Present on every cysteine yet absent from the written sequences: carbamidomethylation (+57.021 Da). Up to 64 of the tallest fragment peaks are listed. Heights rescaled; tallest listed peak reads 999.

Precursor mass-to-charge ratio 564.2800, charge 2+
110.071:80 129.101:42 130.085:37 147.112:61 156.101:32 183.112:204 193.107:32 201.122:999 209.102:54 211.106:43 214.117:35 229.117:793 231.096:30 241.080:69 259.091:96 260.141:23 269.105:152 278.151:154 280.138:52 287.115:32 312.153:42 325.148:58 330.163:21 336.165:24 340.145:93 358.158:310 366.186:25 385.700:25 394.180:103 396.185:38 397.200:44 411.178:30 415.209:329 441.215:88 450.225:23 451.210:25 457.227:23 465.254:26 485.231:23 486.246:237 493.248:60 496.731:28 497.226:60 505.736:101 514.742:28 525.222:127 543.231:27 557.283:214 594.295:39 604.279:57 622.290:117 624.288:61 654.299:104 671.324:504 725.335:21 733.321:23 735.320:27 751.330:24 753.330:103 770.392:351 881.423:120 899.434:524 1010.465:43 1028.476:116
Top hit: VEEVNAAHMK
Chance of being right: 90%
Other possibilities: none found
Calculated monoisotopic mass: 1126.5441 Da
Matched intensity: 83%
Bonds covered: 9 of 9
Source protein: P2X purinoceptor 1 (P2RX1, P51575)
Residues: 206-215
Neutral mass: 1126.545 Da
Residues whose order the peaks leave open: none
Marked peaks: y1 at 147.11; y2 at 278.15; y3 at 415.21; y4 at 486.25; y5 at 557.28; y6 at 671.32; y6 2+ at 336.17; y7 at 770.39; y7 2+ at 385.70; y8 at 899.43; y8 2+ at 450.23; y9 at 1028.48; y9 2+ at 514.74; b2 at 229.12; b3 at 358.16; b4 at 457.23; y1-H2O at 129.10; y1-NH3 at 130.09; y2-H2O at 260.14; y3-H2O at 397.20; y6-NH3 at 654.30; y8-H2O at 881.42; y8-H2O 2+ at 441.22; y9-H2O at 1010.47; y9-H2O 2+ at 505.74; b2-H2O at 211.11; b3-H2O at 340.15; b6-H2O at 624.29; a2 at 201.12; a3 at 330.16; AH internal at 209.10; VN internal at 214.12; EE-CO internal at 231.10; EE-H2O internal at 241.08; EE internal at 259.09; HM internal at 269.11; AAH internal at 280.14; NAAH internal at 394.18; AAHM internal at 411.18; imm H at 110.07

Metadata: Species of origin: Homo sapiens. Fragmentation used: HCD.